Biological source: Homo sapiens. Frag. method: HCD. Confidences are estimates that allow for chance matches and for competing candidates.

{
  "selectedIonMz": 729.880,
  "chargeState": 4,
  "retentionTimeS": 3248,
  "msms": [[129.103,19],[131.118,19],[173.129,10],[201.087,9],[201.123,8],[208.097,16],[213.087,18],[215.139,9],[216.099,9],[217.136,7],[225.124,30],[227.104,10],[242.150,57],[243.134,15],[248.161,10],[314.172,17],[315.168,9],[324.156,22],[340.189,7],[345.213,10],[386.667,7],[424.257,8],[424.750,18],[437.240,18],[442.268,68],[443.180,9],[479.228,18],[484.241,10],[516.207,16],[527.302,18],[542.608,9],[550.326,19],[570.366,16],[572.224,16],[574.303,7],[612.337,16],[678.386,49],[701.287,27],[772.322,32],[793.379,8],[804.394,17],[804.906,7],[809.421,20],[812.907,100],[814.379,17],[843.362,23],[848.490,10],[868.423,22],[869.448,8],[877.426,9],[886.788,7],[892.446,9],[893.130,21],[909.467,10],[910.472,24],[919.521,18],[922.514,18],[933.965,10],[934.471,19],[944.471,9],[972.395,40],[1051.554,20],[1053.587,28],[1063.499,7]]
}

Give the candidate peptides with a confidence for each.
{"LQPPELIGAMLEPTDEEPKEEKPPTK": "99%"}

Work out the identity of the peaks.
ion	m/z
y1-H2O+	129.103
EL-CO internal	215.139
b2-NH3+	225.124
PE internal	227.104
b2+	242.150
EL internal	243.134
y2+	248.161
PPE internal	324.156
PEL internal	340.189
y3+	345.213
y4-H2O+	424.257
PPEL internal	437.240
y4+	442.268
EPTD internal	443.180
EEPK internal	484.241
y9++	527.302
PPELI internal	550.326
y5+	570.366
PTDEE internal	572.224
PKEEK internal	612.337
b6+	678.386
y14-NH3++	804.394
y14++	812.907
b8+	848.490
y15-H2O++	868.423
y15++	877.426
y24+++	892.446
b9+	919.521
y16++	933.965
y16++ M+1	934.471
y9+	1053.587
y19++	1063.499

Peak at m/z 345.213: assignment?
The peak at m/z 345.213 belongs to y3+, i.e. the last 3 residues (PTK), charge 1+.

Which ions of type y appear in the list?
y2, y3, y4, y5, y9, y14, y15, y16, y19 and y24.